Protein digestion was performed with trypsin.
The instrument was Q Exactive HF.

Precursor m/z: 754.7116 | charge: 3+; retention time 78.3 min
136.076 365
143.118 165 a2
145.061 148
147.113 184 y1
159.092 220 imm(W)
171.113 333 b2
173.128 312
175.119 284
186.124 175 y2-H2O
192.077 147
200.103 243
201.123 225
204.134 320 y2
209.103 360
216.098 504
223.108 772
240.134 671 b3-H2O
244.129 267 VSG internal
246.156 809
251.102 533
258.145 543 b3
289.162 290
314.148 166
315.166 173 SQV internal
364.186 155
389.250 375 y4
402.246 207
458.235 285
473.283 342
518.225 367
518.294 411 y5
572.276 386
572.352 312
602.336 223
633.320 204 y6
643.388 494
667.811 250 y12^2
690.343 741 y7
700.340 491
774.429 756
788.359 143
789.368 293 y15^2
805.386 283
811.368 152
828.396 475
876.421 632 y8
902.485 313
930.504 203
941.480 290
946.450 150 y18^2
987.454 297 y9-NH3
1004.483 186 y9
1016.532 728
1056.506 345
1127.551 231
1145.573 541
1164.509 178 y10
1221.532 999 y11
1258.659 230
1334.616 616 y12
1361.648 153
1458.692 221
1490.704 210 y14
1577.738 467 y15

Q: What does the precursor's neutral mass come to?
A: 2261.113 Da = 3 × (m/z − 1.00728).

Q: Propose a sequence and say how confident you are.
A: IGSLSQVSGVLGC(cam)QWGDEGKGK
Probability correct: 99%
Close rivals: none found
Probably co-isolated: SYLENQMAVALGGR (2+, m/z 754.88): 175.12 y1, 251.10 b2, 289.16 y3, 364.19 b3, 402.25 y4, 473.28 y5, 572.35 y6, 643.39 y7, 774.43 y8, 902.49 y9, 1016.53 y10, 1145.57 y11, 1258.66 y12